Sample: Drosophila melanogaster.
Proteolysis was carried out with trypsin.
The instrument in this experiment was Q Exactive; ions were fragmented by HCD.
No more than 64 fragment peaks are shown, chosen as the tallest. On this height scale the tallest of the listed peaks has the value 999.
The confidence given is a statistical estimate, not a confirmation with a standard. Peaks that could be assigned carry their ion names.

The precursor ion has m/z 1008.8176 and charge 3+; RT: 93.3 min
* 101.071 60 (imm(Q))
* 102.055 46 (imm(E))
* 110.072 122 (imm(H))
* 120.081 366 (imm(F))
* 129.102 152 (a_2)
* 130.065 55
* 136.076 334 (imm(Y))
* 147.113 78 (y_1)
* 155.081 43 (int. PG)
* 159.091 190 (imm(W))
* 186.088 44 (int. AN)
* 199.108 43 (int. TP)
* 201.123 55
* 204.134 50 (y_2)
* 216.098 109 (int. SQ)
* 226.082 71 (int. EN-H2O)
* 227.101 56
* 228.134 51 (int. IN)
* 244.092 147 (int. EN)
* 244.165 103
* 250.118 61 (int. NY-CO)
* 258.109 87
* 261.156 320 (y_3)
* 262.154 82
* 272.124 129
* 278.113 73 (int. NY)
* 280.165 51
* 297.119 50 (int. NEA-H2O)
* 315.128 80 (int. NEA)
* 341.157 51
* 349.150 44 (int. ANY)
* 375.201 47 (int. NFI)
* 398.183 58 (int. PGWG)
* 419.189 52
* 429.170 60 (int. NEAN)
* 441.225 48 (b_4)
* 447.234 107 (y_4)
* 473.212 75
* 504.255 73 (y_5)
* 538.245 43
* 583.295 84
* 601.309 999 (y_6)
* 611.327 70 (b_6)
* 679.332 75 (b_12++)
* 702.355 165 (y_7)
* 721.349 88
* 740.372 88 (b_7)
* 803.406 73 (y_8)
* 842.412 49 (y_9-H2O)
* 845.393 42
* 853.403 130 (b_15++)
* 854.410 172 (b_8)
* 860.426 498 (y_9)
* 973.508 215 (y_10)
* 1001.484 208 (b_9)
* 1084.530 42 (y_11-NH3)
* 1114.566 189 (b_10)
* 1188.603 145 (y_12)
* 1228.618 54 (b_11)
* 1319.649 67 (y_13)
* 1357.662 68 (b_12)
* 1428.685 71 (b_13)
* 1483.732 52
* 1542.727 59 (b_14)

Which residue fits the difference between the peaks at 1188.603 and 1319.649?
With a residue mass of 131.040, methionine (M) matches the gap of 131.046.

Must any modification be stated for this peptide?
Negative.

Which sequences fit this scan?
GVFHGLENFINEANYMSQIGTTPGWGGK
Certainty: 0.99
Also possible: nothing close

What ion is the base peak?
You are looking at y_6 at m/z 601.309, which corresponds to the last 6 residues (PGWGGK), charge 1+.